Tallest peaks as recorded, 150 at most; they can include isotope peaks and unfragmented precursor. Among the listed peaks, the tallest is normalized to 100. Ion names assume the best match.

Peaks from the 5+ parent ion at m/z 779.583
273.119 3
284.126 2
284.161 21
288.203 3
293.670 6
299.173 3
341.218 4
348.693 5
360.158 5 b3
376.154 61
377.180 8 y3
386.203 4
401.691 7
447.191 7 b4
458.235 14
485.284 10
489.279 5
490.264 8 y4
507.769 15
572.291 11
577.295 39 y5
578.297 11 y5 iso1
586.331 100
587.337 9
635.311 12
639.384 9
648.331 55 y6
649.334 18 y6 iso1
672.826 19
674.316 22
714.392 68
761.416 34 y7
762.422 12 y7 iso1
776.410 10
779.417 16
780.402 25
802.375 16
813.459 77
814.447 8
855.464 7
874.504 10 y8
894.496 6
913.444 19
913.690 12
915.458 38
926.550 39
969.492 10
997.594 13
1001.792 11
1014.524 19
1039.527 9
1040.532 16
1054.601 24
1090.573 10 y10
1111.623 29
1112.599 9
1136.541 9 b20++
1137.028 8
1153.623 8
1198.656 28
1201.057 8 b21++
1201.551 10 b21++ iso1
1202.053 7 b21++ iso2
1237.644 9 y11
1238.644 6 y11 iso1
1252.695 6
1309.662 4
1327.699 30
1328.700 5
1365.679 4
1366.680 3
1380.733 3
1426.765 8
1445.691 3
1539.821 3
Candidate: MLDSTQDQTRQETHSLTEAVEKQFDTLLASLDSR, good
Elemental formula: C162H265N47O62S | Theoretical neutral mass: 3892.8749 Da | Intensity explained: 22% | Cleavages seen: 12 of 33 | Protein match: RING finger protein 17 (Rnf17, Q99MV7) | Observed mass: 3892.879 Da | Residues the ladder does not order: M1-D3, T5-V20, K22-Q23, D25-T26, D32-R34

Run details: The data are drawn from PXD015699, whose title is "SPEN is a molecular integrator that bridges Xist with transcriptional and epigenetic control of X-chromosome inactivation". The sample was taken from Mus musculus. Sample conditions: material: nuclear extract; extract: GFP-trap immunoprecipitate. Proteins were subjected to digestion with trypsin. The spectra come from Q Exactive HF-X, and fragmentation was by HCD.